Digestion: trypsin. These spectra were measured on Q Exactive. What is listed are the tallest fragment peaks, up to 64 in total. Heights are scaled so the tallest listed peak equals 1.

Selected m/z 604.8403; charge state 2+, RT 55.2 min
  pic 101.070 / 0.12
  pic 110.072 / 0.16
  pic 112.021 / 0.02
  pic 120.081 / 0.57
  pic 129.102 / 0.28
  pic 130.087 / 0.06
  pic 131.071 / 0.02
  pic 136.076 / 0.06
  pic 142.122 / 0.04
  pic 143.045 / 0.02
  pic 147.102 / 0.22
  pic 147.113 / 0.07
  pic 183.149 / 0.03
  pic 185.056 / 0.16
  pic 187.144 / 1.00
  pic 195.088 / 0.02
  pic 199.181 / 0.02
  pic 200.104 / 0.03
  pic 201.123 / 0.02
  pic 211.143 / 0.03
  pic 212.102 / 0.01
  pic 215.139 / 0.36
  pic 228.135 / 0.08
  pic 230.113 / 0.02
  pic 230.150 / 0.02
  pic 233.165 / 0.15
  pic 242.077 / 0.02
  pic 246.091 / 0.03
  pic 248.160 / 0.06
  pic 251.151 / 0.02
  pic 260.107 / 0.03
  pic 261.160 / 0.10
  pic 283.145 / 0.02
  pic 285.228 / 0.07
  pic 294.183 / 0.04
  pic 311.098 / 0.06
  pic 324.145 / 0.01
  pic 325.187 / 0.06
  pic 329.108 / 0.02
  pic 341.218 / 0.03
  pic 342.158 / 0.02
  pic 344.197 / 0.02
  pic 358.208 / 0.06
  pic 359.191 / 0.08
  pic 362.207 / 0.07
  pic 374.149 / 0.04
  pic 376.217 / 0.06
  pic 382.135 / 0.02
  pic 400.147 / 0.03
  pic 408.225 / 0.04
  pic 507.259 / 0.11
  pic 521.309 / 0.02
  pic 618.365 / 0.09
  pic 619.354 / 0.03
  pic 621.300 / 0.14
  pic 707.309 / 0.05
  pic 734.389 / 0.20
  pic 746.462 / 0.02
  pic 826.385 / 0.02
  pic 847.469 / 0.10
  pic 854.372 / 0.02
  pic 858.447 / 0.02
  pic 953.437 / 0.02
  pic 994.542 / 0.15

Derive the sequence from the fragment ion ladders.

The precursor is at m/z 604.8403, its charge is 2+, and its neutral mass is 1207.666 Da.

y ladder, read from the C-terminal end, beginning with water plus a proton (19.018):
y1 147.113: +128.095 = K
y2 248.160: +101.047 = T
y3 376.217: +128.057 = Q
y4 507.259: +131.042 = M
y5 621.300: +114.041 = N
y6 734.389: +113.089 = L/I
y7 847.469: +113.080 = L/I
y8 994.542: +147.073 = F
Difference between MH+ and the last y ion: 214.13 = a gap that could be L/I + T

From the N-terminus, the b series, with one proton (1.007) as its origin:
b2 215.139: +214.132 = a gap that could be L/I + T
b3 362.207: +147.068 = F

Reading, N- to C-terminus: [gap 214.132]FLLNMQTK (unresolved stretches are given as masses). L stands for leucine or isoleucine, which have the same mass.

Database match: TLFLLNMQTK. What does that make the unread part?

TL weighs 214.132, for the gap of 214.132.
Whole peptide: calculated 1207.663 Da, measured 1207.666.

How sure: confident
Peak assignments: 147.11 = y1, 248.16 = y2, 376.22 = y3, 507.26 = y4, 621.30 = y5, 734.39 = y6, 847.47 = y7, 994.54 = y8, 215.14 = b2, 362.21 = b3, 129.10 = y1-18, 130.09 = y1-17, 230.15 = y2-18, 358.21 = y3-18, 359.19 = y3-17, 344.20 = b3-18, 187.14 = a2, 212.10 = internal QT-18, 228.14 = internal LN, 230.11 = internal QT, 233.17 = internal LF-28, 246.09 = internal NM, 260.11 = internal MQ, 261.16 = internal LF, 341.22 = internal LLN, 374.15 = internal NMQ, 101.07 = imm Q, 120.08 = imm F